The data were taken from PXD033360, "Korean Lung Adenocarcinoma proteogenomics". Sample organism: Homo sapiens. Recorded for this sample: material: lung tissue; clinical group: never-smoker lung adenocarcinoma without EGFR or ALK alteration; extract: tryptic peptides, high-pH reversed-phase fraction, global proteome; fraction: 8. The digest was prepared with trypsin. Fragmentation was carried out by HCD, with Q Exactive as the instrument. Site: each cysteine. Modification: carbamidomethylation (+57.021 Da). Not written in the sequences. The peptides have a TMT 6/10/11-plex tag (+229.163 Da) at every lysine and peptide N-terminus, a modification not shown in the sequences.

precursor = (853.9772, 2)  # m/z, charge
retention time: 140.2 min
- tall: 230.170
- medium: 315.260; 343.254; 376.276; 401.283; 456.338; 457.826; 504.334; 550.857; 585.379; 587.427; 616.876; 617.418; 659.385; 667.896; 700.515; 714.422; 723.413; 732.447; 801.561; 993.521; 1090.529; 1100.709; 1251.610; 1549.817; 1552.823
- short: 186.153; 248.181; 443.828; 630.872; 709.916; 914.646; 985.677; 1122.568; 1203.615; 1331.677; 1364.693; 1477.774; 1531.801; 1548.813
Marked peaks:
- y_1, 376.276
- y_2, 504.334
- y_3, 617.418
- y_4, 732.447
- y_6, 993.521
- y_7, 1122.568
- y_8, 1251.610
- y_9, 1364.693
- b_1, 343.254
- b_2, 456.338
- b_3, 585.379
- b_4, 714.422
- b_7, 1090.529
- b_8, 1203.615
- b_9, 1331.677
- a_1, 315.260
- tag ion, 230.170
Candidate: LIEECTDLQK [secure]
Modifications: only the fixed ones
Elemental formula: C68[13C]8H129N15[15N]2O24S
Calculated mass: 1705.9326 Da
Precursor error: +4.2 ppm
Matched intensity: 54%
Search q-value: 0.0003
From protein: 2'-5'-oligoadenylate synthase 1 (OAS1, P00973)
Location: 173-182
Measured neutral mass: 1705.940 Da
Residues the ladder does not order: C5-T6